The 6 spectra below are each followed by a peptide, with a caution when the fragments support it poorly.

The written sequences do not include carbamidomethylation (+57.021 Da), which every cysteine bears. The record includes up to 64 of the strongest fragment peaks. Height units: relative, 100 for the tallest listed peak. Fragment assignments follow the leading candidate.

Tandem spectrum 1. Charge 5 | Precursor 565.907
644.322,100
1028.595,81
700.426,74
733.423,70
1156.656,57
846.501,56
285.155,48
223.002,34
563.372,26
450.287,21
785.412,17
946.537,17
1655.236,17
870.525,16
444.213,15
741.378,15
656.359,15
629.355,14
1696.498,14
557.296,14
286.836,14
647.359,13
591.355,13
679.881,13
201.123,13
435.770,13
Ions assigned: y3 +FRK (450.29) | y4 +L (563.37) | y5 +H (700.43) | y7 +AV (870.53) | y7²⁺ (435.77) | y9 +SA (1028.60) | y11 +GA (1156.66) | y12²⁺ +T (629.36) | b2 +TV (201.12) | b6 (644.32) | b16³⁺ (557.30) | y13-NH3²⁺ (656.36)
Peptide: TVKDAEIALTHNFGATGASAAVHLFRK (90%)
Mods: none
Monoisotopic mass: 2824.4984 Da
Intensity explained: 55%

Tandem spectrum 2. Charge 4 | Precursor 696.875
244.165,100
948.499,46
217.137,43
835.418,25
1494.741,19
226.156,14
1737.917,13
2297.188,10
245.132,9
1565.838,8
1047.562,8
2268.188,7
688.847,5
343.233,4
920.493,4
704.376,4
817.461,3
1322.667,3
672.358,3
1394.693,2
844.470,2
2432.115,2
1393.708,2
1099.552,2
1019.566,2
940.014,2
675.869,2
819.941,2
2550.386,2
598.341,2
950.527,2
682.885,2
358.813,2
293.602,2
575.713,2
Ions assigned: y2 +PK (244.17) | y3 +V (343.23) | y13 (1565.84) | y15 +TA (1737.92) | b2 +MI (245.13) | b6 (672.36) | b7 +Y (835.42) | b8 +L (948.50) | b9 +V (1047.56) | y2-H2O (226.16) | a2 (217.14) | a9 (1019.57)
Peptide: MIGDRVYLVTASDLYSYRQPLVPK (90%)
Mods: none
Monoisotopic mass: 2783.4680 Da
Intensity explained: 76%

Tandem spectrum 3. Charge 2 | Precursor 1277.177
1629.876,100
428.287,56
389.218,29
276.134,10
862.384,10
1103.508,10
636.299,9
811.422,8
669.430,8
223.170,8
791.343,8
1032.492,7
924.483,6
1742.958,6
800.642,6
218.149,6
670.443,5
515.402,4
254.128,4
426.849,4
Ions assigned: y2 +AK (218.15) | y4 +PL (428.29) | y7 +AAV (669.43) | y16 (1629.88) | y17 +L (1742.96) | b2 +QF (276.13) | b3 +I (389.22) | b8 (924.48) | b5-NH3 (636.30)
Peptide: QFIYTSALPDYLCAAAVAAVPLAK (90%)
Mods: only the fixed ones
Monoisotopic mass: 2552.3349 Da
Intensity explained: 75%

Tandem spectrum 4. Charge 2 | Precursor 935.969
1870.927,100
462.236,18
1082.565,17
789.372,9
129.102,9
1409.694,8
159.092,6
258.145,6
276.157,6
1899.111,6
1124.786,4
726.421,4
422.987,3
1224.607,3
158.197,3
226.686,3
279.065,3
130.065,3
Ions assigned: y2 +EK (276.16) | y3 +W (462.24) | y6 +PTE (789.37) | b11 (1082.57) | b14 +PTE (1409.69) | y1-H2O (129.10) | y2-H2O (258.15) | p (1870.93) | immonium W (159.09)
Peptide: ISELGGRAPSNPTEWEK (60%); another sequence or form (40%)

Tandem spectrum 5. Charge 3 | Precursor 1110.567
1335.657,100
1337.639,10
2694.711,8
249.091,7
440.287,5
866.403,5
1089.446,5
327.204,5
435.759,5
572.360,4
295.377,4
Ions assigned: y7 (866.40) | y12 (1335.66) | b3 +VLN (327.20) | b4 +L (440.29) | int TM[Oxidation] (249.09)
Peptide: VLNLVLAHPSVGSVVTM[Oxidation]CTPSATLNYDDLAR (60%); another sequence or form (40%)

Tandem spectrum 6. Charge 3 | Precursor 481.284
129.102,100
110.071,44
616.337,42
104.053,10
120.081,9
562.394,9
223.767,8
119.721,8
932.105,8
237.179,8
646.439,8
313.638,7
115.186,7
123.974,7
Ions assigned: y6 (616.34)
Peptide: KVLDELKGEIAAR (60%); another sequence or form (40%)

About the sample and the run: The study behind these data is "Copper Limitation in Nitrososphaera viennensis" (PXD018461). Organism(s): Nitrososphaera viennensis EN76. The study examines how the soil ammonia-oxidizing archaeon Nitrososphaera viennensis responds to copper limitation induced by the chelator TETA. Transcriptomics compared copper-limited and copper-replete cultures. Proteomics covered only two copper-limited cultures harvested on day 13, with no control proteomes. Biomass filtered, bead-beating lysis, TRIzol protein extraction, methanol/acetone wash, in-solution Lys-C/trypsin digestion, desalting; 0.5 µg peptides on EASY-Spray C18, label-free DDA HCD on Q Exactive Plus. The protein sample was treated with trypsin for digestion. Run on Q Exactive Plus. Multiply charged fragments may be listed at their singly charged m/z, since the data were charge-deconvoluted.